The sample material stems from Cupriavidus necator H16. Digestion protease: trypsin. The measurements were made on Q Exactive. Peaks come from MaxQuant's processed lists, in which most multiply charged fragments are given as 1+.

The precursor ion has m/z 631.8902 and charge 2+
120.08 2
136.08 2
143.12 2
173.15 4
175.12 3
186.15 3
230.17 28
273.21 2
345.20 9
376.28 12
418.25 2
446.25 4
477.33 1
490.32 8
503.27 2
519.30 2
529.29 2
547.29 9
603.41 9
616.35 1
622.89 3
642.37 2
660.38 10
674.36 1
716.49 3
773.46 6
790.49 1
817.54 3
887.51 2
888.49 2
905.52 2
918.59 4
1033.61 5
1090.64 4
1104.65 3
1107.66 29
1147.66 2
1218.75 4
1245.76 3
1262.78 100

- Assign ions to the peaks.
  1262.78 = precursor | 230.17 = tag ion | 376.28 = y1 | 660.38 = b4 | 345.20 = b1 | 547.29 = b3 | 603.41 = y3 | 490.32 = y2 | 773.46 = b5 | 446.25 = b2 | 918.59 = y6 | 716.49 = y4 | 817.54 = y5 | 622.89 = precursor-H2O++ | 418.25 = a2 | 887.51 = b6 | 519.30 = a3 | 642.37 = b4-H2O | 529.29 = b3-H2O

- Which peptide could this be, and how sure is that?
  (tmt)-DTTIINK(tmt)
Match probability: 99%